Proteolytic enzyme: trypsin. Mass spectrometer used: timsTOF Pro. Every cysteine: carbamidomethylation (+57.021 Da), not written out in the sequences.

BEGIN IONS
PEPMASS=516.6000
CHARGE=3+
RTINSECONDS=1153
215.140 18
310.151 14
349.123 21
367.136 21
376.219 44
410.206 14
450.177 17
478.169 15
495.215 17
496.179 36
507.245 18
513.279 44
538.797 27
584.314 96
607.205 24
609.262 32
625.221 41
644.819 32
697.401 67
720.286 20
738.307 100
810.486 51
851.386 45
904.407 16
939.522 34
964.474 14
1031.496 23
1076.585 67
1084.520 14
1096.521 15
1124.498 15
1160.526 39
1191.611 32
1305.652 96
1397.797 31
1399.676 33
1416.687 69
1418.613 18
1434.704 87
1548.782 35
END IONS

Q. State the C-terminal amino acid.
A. Lysine, K.

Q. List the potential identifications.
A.
  LENDHEIIAHTAGK: 99%

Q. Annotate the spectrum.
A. 738.307 is b6; 1305.652 is y12; 584.314 is y6; 1434.704 is y13; 1416.687 is y13-H2O; 697.401 is y7; 1076.585 is y10; 810.486 is y8; 851.386 is b7; 513.279 is y5; 376.219 is y4; 496.179 is int. ENDH; 939.522 is y9; 609.262 is b5; 1191.611 is y11; 644.819 is y12-NH3++; 538.797 is y10++; 367.136 is int. NDH; 720.286 is b6-H2O; 215.140 is a2; 310.151 is int. AHT; 964.474 is b8

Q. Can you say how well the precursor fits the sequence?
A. By calculation the m/z is 516.5986, which means an error of +2.7 ppm.